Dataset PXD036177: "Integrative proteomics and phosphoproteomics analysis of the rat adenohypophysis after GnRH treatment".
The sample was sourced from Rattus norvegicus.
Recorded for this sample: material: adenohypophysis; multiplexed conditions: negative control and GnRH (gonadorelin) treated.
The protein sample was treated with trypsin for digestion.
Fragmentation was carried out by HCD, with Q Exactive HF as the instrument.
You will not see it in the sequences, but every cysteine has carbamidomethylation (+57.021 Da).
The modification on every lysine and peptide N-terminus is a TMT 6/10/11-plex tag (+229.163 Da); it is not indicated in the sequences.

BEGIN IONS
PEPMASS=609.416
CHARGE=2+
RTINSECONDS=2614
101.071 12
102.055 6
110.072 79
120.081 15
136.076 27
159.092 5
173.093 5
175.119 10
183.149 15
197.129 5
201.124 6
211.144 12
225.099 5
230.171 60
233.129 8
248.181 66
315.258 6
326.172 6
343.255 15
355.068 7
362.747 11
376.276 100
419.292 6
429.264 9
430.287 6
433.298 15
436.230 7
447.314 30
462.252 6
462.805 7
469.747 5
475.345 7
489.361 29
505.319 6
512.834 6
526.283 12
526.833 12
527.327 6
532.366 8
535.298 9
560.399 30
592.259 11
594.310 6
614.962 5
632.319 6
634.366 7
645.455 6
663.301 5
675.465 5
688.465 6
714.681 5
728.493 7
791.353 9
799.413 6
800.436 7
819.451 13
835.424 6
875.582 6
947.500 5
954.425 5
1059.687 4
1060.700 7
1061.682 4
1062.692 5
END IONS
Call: ISLTVVK
Chance of being right: 95%
Molecular formula: C51[13C]8H106N10[15N]2O14
Theoretical neutral mass: 1216.8161 Da
Intensity explained: 25%
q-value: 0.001
Protein match: Zinc finger CCCH type containing 7 A (Zc3h7a, D3ZP12)
Position in protein: 553-559
Taxon: Rattus norvegicus
Order not shown by the fragments: T4-V5
Fragment matches: cleaved tag at 230.171, a1 at 315.258, b1 at 343.255, y1 at 376.276, b2 at 430.287, y2 at 475.345, y4 at 675.465, y6 at 875.582